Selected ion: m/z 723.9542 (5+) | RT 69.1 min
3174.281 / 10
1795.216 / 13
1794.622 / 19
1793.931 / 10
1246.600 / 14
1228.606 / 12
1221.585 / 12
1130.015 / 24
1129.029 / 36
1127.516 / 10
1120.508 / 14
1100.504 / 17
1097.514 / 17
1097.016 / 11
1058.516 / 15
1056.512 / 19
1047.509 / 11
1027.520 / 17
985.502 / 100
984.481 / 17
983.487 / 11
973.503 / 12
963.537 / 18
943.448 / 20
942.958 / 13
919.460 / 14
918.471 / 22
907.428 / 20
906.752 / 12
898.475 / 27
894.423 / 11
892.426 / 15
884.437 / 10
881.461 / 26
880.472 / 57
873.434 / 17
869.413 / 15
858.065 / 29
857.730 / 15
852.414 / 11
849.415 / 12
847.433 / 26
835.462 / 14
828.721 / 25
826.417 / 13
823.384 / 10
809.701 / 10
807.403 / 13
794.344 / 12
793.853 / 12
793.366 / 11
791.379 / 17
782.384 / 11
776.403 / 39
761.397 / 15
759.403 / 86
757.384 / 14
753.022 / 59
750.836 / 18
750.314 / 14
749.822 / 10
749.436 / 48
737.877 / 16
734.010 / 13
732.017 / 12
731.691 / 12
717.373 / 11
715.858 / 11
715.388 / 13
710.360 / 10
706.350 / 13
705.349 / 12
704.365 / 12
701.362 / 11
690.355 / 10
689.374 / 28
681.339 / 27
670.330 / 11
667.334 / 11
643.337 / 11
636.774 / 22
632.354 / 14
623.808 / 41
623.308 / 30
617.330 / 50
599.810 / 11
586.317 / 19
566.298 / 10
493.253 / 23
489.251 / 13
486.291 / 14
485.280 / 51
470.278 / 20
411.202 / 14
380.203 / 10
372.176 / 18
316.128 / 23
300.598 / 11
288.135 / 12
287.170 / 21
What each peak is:
  759.403 y7
  380.203 y7(2+)
  985.502 y9
  493.253 y9(2+)
  757.384 y14(2+)
  983.487 y18(2+)
  1100.504 y20(2+)
  734.010 y20(3+)
  1129.029 y21(2+)
  753.022 y21(3+)
  828.721 y24(3+)
  857.730 y25(3+)
  906.752 y26(3+)
  316.128 b2
  898.475 b7
  1246.600 b11
  623.808 b11(2+)
  1097.016 y21-CH4SO(2+)
  1120.508 y21-NH3(2+)
  411.202 b3-H2O
  749.436 b6-H2O
  880.472 b7-H2O
  881.461 b7-NH3
  1027.520 b8-H2O
  1228.606 b11-H2O
  288.135 a2
  470.278 internal-KPIM
  489.251 internal-PIMF
  858.065 y25(3+) M+1
  1097.514 y21-CH4SO(2+) M+1
Matches: {"EWIKPIMFSGGIGSM[Oxidation]EADHISKEAPEPGMEVVK": "very likely"}
Mods: oxidation on M15; Calculated monoisotopic mass: 3614.7459 Da; Precursor error: -3.1 ppm; Bond coverage: 11 of 32; Protein: Phosphoribosylformylglycinamidine synthase (PFAS, O15067); Position in protein: 419-451; Taxon: Homo sapiens; Order not fixed by the main ion series: E1-W2, I3-M7, S14-M15, E16-H19, I20-A24, P25-E26, P27-K33

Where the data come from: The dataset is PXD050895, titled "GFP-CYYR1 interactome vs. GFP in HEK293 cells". This sample is of Homo sapiens origin. Recorded for this sample: strain: HEK293; material: cell lysate; extract: GFP-Trap affinity pull-down. Protein digestion was performed with trypsin. The spectra come from Q Exactive HF-X, and fragmentation was by HCD.